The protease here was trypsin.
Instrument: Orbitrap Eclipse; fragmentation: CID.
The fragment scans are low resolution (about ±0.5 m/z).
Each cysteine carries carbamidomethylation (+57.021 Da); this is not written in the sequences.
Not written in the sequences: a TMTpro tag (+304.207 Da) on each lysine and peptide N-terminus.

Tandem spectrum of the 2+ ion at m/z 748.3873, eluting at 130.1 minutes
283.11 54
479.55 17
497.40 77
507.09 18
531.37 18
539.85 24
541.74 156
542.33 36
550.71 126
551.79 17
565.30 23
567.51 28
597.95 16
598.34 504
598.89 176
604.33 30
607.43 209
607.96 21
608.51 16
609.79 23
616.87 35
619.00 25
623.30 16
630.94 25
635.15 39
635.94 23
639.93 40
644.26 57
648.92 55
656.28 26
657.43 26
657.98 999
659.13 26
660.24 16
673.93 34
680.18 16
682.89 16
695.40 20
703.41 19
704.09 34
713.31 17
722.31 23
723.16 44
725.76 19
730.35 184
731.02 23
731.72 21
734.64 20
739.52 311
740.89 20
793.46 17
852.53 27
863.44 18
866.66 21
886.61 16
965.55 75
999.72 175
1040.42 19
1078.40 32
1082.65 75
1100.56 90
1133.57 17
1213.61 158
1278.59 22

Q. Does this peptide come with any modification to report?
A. Nope.

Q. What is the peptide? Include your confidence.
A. MSSELFTLTY 99%

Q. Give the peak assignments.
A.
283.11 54 y2
479.55 17 ?
497.40 77 y4
507.09 18 ?
531.37 18 ?
539.85 24 ?
541.74 156 ?
542.33 36 ?
550.71 126 ?
551.79 17 ?
565.30 23 ?
567.51 28 ?
597.95 16 ?
598.34 504 ?
598.89 176 ?
604.33 30 ?
607.43 209 ?
607.96 21 ?
608.51 16 ?
609.79 23 ?
616.87 35 ?
619.00 25 ?
623.30 16 ?
630.94 25 ?
635.15 39 ?
635.94 23 ?
639.93 40 ?
644.26 57 y5
648.92 55 ?
656.28 26 ?
657.43 26 ?
657.98 999 ?
659.13 26 ?
660.24 16 ?
673.93 34 ?
680.18 16 ?
682.89 16 ?
695.40 20 ?
703.41 19 ?
704.09 34 ?
713.31 17 ?
722.31 23 ?
723.16 44 ?
725.76 19 ?
730.35 184 ?
731.02 23 ?
731.72 21 ?
734.64 20 ?
739.52 311 precursor-H2O(2+)
740.89 20 ?
793.46 17 ?
852.53 27 b5
863.44 18 ?
866.66 21 ?
886.61 16 ?
965.55 75 ?
999.72 175 b6
1040.42 19 ?
1078.40 32 ?
1082.65 75 b7-H2O
1100.56 90 b7
1133.57 17 ?
1213.61 158 b8
1278.59 22 ?

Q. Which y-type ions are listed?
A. y2, y4 and y5.

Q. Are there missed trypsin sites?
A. Count: 0.

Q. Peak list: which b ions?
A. b5, b6, b7 and b8.

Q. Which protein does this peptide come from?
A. Trafficking protein particle complex subunit 3 (Trappc3, O55013), residues 14 to 23.